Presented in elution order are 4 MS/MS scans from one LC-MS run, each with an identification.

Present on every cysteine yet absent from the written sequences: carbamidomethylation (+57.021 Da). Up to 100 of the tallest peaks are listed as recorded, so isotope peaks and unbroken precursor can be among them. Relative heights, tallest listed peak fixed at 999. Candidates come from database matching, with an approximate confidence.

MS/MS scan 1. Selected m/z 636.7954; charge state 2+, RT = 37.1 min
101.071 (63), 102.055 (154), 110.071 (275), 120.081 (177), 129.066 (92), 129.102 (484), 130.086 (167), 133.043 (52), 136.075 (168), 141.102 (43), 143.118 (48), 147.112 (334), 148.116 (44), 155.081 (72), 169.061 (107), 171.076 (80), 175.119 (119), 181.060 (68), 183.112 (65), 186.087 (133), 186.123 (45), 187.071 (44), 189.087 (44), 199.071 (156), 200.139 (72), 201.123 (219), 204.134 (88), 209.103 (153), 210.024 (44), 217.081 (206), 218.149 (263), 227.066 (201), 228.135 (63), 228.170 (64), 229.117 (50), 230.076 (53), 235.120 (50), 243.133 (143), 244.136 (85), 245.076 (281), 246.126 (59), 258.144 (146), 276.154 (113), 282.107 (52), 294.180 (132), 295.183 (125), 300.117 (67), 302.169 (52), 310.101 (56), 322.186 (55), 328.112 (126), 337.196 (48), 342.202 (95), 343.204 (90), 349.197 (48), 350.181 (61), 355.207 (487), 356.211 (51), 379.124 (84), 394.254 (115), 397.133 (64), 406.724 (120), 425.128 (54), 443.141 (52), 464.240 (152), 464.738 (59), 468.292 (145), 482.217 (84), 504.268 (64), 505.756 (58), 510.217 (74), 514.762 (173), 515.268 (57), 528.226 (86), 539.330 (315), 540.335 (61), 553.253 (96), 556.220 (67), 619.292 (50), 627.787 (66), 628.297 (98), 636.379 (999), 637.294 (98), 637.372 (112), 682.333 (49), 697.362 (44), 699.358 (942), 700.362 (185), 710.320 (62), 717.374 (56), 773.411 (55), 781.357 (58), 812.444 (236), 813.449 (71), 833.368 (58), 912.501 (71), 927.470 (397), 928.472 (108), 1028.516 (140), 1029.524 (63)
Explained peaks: y1 +K = 147.11, y2 +A = 218.15, y3 +H = 355.21, y4 +I = 468.29, y5 +A = 539.33, y6 +C = 699.36, y6(2+) = 350.18, y7 +L = 812.44, y7(2+) = 406.72, y8 +N(+0.98) = 927.47, y8(2+) = 464.24, y9 +T = 1028.52, y9(2+) = 514.76, b2 +ED = 245.08, b9(2+) = 528.23, y1-H2O = 129.10, y1-NH3 = 130.09, y2-H2O = 200.14, y2-NH3 = 201.12, y3-H2O = 337.20, y6-NH3 = 682.33, y9-H2O(2+) = 505.76, b2-H2O = 227.07, b3-H2O = 328.11, b4-H2O = 443.14, b5-H2O = 556.22, a1 = 102.06, a2 = 217.08, precursor-H2O(2+) = 627.79, internal HA = 209.10, internal N(+0.98)L = 229.12, internal AIH = 322.19, internal CAIH = 482.22, immonium H = 110.07, immonium C(cam) = 133.04, y1 M+1 = 148.12, y3 M+1 = 356.21, y8(2+) M+1 = 464.74, y9(2+) M+1 = 515.27, y5 M+1 = 540.34, y6 M+1 = 700.36, y7 M+1 = 813.45, y8 M+1 = 928.47, y9 M+1 = 1029.52
Suggested sequence: EDTN(+0.98)LCAIHAK [99%]

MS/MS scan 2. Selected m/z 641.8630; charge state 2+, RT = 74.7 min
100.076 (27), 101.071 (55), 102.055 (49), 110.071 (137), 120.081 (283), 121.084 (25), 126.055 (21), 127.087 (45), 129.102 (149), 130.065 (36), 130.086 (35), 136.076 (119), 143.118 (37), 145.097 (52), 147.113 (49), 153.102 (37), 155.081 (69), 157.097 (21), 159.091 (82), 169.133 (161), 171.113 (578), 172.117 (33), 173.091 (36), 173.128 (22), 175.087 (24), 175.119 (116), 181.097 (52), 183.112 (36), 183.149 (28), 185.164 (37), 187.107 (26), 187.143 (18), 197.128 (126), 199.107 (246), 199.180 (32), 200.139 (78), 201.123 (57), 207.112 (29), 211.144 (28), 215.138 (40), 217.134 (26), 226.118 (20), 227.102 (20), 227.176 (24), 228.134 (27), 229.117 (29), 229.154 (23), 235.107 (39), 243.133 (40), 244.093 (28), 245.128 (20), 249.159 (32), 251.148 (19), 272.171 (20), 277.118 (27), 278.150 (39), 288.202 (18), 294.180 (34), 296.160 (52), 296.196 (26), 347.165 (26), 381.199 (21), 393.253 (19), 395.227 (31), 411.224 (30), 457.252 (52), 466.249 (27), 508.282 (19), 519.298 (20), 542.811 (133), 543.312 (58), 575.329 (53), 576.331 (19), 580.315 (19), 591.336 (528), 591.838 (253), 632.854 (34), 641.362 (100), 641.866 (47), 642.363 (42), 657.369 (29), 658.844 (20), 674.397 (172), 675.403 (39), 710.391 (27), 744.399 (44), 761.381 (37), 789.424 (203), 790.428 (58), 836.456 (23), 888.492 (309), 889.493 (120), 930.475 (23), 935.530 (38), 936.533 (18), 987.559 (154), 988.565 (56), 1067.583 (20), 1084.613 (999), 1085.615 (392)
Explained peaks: y1 +R = 175.12, y2 +L = 288.20, y4 +TW = 575.33, y5 +V = 674.40, y6 +N(+0.98) = 789.42, y7 +V = 888.49, y8 +V = 987.56, y9 +P = 1084.61, y9(2+) = 542.81, y10(2+) +P = 591.34, b2 +TP = 199.11, b3 +P = 296.16, b4 +V = 395.23, y3-NH3 = 457.25, y5-NH3 = 657.37, y9-NH3 = 1067.58, b2-H2O = 181.10, b3-H2O = 278.15, a2 = 171.11, precursor-H2O(2+) = 632.85, internal PV-CO = 169.13, internal VT-CO = 173.13, internal VT-H2O = 183.11, internal PV = 197.13, internal VT = 201.12, internal PPV = 294.18, internal PVV = 296.20, internal PVVN(+0.98) = 411.22, immonium W = 159.09, a2 M+1 = 172.12, y9(2+) M+1 = 543.31, y4 M+1 = 576.33, y10(2+) M+1 = 591.84, y5 M+1 = 675.40, y6 M+1 = 790.43, y7 M+1 = 889.49, y8 M+1 = 988.57, y9 M+1 = 1085.62
Suggested sequence: TPPVVN(+0.98)VTWLR [99%]

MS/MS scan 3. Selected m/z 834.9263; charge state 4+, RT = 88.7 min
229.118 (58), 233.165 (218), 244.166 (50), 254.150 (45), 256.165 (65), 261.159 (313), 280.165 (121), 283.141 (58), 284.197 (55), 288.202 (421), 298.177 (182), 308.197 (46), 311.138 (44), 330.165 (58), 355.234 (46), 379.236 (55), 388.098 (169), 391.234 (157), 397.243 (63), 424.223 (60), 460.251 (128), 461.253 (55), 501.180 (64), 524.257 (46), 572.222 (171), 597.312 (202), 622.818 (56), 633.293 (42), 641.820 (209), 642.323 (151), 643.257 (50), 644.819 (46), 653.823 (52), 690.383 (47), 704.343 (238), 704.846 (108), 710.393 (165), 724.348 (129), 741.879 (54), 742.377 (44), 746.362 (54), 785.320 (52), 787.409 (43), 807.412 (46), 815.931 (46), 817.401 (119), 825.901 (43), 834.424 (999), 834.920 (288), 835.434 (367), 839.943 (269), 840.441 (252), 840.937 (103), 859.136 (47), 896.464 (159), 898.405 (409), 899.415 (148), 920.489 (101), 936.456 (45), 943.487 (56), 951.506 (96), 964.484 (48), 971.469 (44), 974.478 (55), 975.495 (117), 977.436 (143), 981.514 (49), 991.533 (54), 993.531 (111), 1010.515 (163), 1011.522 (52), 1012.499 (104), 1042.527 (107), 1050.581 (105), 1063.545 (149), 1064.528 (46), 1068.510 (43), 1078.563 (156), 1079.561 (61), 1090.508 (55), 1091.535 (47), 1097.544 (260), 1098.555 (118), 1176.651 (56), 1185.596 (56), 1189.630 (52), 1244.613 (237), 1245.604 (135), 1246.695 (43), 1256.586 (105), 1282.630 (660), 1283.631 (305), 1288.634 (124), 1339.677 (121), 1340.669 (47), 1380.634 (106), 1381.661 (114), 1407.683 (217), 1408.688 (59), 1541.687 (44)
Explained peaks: y2 +LR = 288.20, y4 +GD = 460.25, y5 +H = 597.31, y6 +L = 710.39, y7 +W = 896.46, y8 +N = 1010.52, y9 +S = 1097.54, y10 +F = 1244.61, y10(2+) = 622.82, y11 +Y = 1407.68, y11(2+) = 704.34, y13-NH3(2+) = 825.90, internal GLI = 284.20, internal ITD = 330.17, internal FLY = 424.22, y4 M+1 = 461.25, y11(2+) M+1 = 704.85, y8 M+1 = 1011.52, y9 M+1 = 1098.56, y11 M+1 = 1408.69
Suggested sequence: M(+15.99)PGLITDILLSLDDRFLYFSNWLHGDLR [90%]

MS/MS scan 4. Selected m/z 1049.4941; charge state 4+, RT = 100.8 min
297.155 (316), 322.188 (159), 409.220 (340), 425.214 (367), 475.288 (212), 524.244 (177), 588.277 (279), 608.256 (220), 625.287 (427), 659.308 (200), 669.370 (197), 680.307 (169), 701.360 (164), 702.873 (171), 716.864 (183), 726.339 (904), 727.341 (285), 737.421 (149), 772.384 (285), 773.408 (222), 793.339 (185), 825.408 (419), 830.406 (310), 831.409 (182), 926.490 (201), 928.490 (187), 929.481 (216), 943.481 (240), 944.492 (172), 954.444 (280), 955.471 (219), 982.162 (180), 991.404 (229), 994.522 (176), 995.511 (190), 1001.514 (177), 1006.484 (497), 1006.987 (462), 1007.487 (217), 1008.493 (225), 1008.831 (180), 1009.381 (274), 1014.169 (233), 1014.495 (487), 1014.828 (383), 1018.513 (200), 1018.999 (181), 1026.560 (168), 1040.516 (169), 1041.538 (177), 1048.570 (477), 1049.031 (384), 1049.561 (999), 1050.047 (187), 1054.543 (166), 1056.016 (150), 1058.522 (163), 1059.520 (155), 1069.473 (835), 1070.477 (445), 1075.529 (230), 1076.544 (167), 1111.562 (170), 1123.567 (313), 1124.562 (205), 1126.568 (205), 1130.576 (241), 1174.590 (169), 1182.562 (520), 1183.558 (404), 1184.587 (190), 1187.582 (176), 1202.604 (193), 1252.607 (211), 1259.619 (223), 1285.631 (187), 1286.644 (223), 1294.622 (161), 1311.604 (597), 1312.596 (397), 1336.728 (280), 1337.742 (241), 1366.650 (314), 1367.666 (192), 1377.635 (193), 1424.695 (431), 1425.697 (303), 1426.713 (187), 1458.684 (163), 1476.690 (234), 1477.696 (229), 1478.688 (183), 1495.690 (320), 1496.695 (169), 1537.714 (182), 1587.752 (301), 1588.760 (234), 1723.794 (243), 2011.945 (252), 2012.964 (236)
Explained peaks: y2 +FR = 322.19, y3 +S = 409.22, y4 +D = 524.24, y5 +T = 625.29, y6 +T = 726.34, y7 +V = 825.41, y8 +E = 954.44, y9 +D = 1069.47, y10 +I = 1182.56, y11 +E = 1311.60, y12 +L = 1424.70, y13 +Y = 1587.75, y17 = 2011.95, y17(2+) = 1006.48, y18(2+) +V = 1056.02, b5 = 608.26, b7 +GQ = 793.34, b14 = 1476.69, b9-H2O = 991.40, b14-H2O = 1458.68, internal PAQ = 297.16, internal PAQQ = 425.21, internal PAQQY = 588.28, internal PAQQYL = 701.36, y6 M+1 = 727.34, y17(2+) M+1 = 1006.99, y17(2+) M+2 = 1007.49, y9 M+1 = 1070.48, y10 M+1 = 1183.56, y11 M+1 = 1312.60, y12 M+1 = 1425.70, y12 M+2 = 1426.71, b14 M+1 = 1477.70, b14 M+2 = 1478.69, y13 M+1 = 1588.76, y17 M+1 = 2012.96
Suggested sequence: SIYDEGQSEPLTGVFTTEEVPAQQYLEIDEVTTDSFR isolated at M+1 [90%]

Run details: This sample is of Homo sapiens origin. Sample details: material: lung tissue; clinical group: lung adenocarcinoma tumor; method: nanoLC-MS/MS, Q Exactive Plus, data-dependent, label-free. The technique used to fragment the peptides was HCD.